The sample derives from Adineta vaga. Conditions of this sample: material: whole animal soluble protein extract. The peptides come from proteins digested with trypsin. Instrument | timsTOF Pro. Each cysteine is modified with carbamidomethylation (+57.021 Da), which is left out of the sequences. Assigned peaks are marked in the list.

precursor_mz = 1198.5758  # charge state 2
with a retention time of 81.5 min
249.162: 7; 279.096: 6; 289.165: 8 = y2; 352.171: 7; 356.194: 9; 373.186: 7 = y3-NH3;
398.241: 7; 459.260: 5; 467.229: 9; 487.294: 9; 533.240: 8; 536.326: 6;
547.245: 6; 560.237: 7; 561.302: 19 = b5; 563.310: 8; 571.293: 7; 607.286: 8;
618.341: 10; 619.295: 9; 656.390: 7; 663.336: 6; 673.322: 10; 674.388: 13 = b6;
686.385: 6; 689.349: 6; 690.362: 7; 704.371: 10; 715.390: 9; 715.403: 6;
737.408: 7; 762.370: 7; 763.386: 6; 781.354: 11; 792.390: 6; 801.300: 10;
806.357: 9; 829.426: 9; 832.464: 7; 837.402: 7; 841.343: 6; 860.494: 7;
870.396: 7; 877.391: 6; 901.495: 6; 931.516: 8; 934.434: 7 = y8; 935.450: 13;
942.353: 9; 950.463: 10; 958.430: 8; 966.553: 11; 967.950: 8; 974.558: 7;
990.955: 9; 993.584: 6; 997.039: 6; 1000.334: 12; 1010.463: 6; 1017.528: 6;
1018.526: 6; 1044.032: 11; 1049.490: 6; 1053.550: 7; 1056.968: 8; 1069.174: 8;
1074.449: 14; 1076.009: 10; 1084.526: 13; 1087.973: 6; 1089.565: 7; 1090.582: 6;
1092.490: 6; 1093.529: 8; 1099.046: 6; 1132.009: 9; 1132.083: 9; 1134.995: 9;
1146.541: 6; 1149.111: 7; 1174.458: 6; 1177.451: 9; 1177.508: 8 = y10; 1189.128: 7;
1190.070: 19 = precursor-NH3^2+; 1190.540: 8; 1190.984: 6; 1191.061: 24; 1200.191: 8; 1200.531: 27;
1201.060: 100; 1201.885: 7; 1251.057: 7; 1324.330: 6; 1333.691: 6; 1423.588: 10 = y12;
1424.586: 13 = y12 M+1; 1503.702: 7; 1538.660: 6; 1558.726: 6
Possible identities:
- IKFDGIWIDMNEPANFDTNR - probable
Mods: none
Formula: C107H158N28O33S
Bonds covered: 6 of 19
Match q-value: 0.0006
Measured neutral mass: 2395.137 Da